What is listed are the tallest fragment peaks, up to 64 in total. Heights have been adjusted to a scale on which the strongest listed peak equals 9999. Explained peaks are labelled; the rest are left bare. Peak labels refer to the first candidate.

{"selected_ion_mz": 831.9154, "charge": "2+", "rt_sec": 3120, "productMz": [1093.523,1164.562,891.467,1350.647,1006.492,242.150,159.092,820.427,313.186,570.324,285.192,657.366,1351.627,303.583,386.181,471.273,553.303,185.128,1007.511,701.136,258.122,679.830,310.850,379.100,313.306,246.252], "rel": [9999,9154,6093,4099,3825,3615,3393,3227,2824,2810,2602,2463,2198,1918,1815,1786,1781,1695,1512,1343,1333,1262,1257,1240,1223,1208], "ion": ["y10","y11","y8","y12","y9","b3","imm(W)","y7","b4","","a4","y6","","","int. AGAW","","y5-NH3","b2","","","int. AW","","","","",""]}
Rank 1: LAGAWASDAYSPQGLR
Confidence: confident
Calculated mass: 1661.8162 Da
Error: +0.0 ppm
Share of listed intensity explained: 77%
Backbone bonds with an ion: 9 of 15
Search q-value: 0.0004
Species: Bos taurus
Precursor neutral mass: 1661.816 Da

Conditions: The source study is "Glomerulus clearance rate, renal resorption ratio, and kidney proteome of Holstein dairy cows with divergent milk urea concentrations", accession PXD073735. Species sampled: Bos taurus. Conditions of this sample: strain: German Holstein; material: kidney cortex and medulla; medium: total mixed ration, 15% crude protein. Digested with trypsin. The peptides were measured on Q Exactive HF.